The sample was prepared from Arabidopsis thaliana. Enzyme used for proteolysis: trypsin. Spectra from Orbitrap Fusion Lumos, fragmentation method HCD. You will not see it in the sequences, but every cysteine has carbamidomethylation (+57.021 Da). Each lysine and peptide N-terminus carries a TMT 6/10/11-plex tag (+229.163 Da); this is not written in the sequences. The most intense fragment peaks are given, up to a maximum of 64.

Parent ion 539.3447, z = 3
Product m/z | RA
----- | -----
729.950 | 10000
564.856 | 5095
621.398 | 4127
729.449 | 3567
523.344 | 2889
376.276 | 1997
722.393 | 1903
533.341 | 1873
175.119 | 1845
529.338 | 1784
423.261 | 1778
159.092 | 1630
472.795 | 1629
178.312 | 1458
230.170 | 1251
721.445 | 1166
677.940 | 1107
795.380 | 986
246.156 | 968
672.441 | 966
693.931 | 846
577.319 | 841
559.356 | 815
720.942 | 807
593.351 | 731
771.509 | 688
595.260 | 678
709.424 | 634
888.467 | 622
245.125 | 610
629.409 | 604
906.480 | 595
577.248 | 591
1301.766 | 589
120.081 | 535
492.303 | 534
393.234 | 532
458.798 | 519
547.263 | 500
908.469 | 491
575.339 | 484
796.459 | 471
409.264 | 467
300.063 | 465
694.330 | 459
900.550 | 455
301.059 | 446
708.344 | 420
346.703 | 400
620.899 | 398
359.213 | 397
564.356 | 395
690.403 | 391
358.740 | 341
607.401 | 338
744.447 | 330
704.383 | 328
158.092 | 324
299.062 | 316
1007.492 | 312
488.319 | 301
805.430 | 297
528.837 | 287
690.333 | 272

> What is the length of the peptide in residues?
Its length is 10 residues.

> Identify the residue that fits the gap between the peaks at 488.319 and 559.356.
It works out to 71.037, which fits alanine (A) (residue mass 71.037).

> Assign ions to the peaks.
175.12 = y1 +R; 488.32 = y4 +LLS; 559.36 = y5 +A; 672.44 = y6 +L; 771.51 = y7 +V; 900.55 = y8 +E; 629.41 = y9^2+ +K; 359.21 = b1 +E; 358.74 = b2^2+ +K; 423.26 = b3^2+ +E; 472.80 = b4^2+ +V; 529.34 = b5^2+ +L; 564.86 = b6^2+ +A; 621.40 = b7^2+ +L; 677.94 = b8^2+ +L; 158.09 = y1-17; 245.13 = y2-17; 620.90 = y9-17^2+; 533.34 = prec-18^3+; 230.17 = intact tag

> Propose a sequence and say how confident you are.
EKEVLALLSR - 0.99

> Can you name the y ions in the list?
y1, y4, y5, y6, y7, y8 and y9.

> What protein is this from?
Valine--tRNA ligase, chloroplastic/mitochondrial 2 (EMB2247, F4KE63), residues 853 to 862; the same sequence is also encoded elsewhere (other genes: 3).

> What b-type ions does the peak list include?
b1, b2, b3, b4, b5, b6, b7 and b8.

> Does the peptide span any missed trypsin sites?
1: after K2.